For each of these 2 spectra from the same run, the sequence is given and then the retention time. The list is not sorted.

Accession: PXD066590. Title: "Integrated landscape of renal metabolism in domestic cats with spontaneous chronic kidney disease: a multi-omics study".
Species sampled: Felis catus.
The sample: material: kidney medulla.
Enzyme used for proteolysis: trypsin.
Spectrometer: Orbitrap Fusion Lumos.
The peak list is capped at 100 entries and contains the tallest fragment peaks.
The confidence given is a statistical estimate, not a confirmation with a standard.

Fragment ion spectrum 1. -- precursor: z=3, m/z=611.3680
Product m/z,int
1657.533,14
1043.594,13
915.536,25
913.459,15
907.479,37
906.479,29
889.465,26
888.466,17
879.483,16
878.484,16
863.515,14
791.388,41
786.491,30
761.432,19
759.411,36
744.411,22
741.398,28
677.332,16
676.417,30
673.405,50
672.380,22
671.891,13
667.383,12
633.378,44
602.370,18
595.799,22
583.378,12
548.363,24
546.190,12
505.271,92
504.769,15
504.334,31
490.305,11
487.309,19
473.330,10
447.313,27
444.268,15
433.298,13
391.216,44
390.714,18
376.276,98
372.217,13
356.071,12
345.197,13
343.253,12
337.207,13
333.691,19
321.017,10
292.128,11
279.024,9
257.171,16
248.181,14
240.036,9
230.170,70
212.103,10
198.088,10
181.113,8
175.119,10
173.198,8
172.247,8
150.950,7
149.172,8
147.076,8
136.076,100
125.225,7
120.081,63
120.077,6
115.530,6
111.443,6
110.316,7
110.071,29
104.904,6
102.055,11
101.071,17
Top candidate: (+229.16)-TSLAALEQIQTAK(+229.16) (confident)
Peaks accounted for: [(101.071, "immonium Q"), (102.055, "immonium E"), (230.170, "whole tag"), (376.276, "y1"), (447.313, "y2"), (548.363, "y3"), (602.370, "b4"), (673.405, "b5"), (676.417, "y4"), (786.491, "b6"), (915.536, "b7"), (1043.594, "b8")]
Likely also present: (+229.16)-DVIDSFYQEQK(+229.16) [z=3] - b2 444.268, y2 504.334, y3 633.378, b4 672.380, b5 759.411, y4 761.432, b6 906.479
RT (min): 115.3

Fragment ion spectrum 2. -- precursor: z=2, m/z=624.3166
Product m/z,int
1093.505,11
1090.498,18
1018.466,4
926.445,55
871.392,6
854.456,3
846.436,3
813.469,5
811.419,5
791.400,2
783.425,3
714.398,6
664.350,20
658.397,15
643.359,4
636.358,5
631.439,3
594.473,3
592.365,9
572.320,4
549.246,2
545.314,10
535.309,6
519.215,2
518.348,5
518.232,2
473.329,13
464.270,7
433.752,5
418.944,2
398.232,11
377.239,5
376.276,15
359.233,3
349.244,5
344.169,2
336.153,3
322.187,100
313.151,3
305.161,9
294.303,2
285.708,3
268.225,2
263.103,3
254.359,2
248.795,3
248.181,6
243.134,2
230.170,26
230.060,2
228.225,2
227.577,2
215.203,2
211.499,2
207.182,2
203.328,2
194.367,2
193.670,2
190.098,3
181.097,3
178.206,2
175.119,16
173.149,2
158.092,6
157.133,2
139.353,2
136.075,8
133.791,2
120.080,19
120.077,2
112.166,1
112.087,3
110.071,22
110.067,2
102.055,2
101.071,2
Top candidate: (+229.16)-FSAEFDFR (confident)
Peaks accounted for: [(102.055, "immonium E"), (112.087, "immonium R-NH3"), (120.080, "immonium F"), (158.092, "y1-NH3"), (175.119, "y1"), (230.170, "whole tag"), (263.103, "internal FD"), (305.161, "y2-NH3"), (322.187, "y2"), (349.244, "a1"), (377.239, "b1"), (464.270, "b2"), (535.309, "b3"), (636.358, "a4"), (664.350, "b4"), (783.425, "a5"), (811.419, "b5"), (871.392, "y7"), (926.445, "b6")]
RT (min): 115.0